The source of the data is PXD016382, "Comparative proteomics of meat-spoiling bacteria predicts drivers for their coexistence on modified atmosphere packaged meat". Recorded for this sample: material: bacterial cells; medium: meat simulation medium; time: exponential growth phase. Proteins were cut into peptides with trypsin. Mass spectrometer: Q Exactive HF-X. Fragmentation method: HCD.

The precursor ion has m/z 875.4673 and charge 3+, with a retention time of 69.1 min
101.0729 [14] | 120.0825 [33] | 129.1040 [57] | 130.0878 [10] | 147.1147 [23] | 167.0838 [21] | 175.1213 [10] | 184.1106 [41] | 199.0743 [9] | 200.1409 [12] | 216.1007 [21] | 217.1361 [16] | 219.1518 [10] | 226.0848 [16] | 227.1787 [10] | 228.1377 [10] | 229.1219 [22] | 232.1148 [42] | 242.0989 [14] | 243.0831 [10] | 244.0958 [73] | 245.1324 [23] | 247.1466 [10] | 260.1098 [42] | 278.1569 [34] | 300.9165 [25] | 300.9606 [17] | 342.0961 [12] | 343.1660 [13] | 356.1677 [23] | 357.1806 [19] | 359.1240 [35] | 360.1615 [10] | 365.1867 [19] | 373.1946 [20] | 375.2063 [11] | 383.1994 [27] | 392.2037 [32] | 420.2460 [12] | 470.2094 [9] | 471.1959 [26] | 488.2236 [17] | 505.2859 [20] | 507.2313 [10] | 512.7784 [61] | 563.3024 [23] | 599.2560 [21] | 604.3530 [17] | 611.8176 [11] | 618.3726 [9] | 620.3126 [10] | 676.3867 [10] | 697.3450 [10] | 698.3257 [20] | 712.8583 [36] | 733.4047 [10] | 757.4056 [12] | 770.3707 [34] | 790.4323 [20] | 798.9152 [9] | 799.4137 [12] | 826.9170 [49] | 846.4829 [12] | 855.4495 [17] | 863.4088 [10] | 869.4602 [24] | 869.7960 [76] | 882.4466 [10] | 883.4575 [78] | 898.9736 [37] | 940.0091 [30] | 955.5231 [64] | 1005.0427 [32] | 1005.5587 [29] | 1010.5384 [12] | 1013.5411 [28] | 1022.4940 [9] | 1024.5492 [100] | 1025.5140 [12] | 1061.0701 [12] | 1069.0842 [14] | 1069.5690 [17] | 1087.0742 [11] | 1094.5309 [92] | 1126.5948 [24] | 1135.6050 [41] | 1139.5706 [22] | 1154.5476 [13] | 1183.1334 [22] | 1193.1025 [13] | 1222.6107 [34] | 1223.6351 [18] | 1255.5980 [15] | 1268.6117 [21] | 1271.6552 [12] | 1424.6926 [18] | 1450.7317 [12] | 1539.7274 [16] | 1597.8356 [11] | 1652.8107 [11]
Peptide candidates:
1. QMLDQVLSIFNIKPDYDLNVMK (0.99)
Modified residues: none
Precursor mass error: +15.6 ppm
Share of listed intensity explained: 43%
Observed mass: 2623.380 Da
Peak annotations: {"a1": 101.0729, "immonium F": 120.0825, "y1-H2O": 129.1040, "y1-NH3": 130.0878, "y1": 147.1147, "a2": 232.1148, "b2-H2O": 242.0989, "b2-NH3": 243.0831, "b2": 260.1098, "y2": 278.1569, "int DQV": 343.1660, "b3-NH3": 356.1677, "int LDQ": 357.1806, "int MLD": 360.1615, "b3": 373.1946, "int IFN": 375.2063, "b4-H2O": 470.2094, "b4-NH3": 471.1959, "b4": 488.2236, "b5-NH3": 599.2560, "y5": 604.3530, "y10++": 611.8176, "b6-H2O": 697.3450, "b6-NH3": 698.3257, "b13-NH3++": 757.4056, "y13++": 798.9152, "y13++ isotope": 799.4137, "y14++": 855.4495, "precursor-H2O+++": 869.4602, "precursor-NH3+++": 869.7960, "y7": 882.4466, "y15++": 898.9736, "y16++": 955.5231, "y17++": 1005.0427, "b9-H2O": 1010.5384, "y18++": 1069.0842, "y9": 1094.5309, "y19++": 1126.5948, "y20++": 1183.1334, "y10": 1222.6107, "b11-H2O": 1271.6552}